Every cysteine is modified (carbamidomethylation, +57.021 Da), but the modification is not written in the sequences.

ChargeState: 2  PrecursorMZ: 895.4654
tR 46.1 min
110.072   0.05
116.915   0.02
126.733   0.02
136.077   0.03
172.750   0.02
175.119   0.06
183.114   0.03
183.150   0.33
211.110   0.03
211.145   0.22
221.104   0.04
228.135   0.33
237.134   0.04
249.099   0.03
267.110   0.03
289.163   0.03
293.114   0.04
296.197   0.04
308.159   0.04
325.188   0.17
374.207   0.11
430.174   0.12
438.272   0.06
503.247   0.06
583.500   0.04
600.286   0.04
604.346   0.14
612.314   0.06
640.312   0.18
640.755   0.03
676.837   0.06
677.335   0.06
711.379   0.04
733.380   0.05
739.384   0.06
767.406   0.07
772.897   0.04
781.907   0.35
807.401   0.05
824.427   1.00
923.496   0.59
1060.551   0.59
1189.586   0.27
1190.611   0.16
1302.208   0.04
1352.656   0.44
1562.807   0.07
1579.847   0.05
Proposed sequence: INPIYEHVGYTTLNR (confidence 0.99)
Formula: C81H124N22O24; Precursor error: +0.2 ppm; Bond coverage: 11 of 14; Protein: N-chimaerin (CHN1, P15882); Location: 139-153; Order not fixed by the main ion series: I1-N2, T11-L13
Peaks accounted for:
175.119  y1
289.163  y2
604.346  y5
767.406  y6
824.427  y7
923.496  y8
1060.551  y9
1189.586  y10
1352.656  y11
676.837  y11^2
733.380  y12^2
1562.807  y13
781.907  y13^2
228.135  b2
325.188  b3
438.272  b4
807.401  y7-NH3
772.897  y13-H2O^2
211.110  b2-NH3
308.159  b3-NH3
183.150  int. PI-CO
211.145  int. PI
237.134  int. HV
249.099  int. EH-H2O
267.110  int. EH
293.114  int. YE
374.207  int. PIY
430.174  int. YEH
503.247  int. PIYE
640.312  int. PIYEH
739.384  int. PIYEHV
110.072  imm H
136.077  imm Y
677.335  y11^2 isotope

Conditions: organism=Homo sapiens. Fragmentation type: HCD.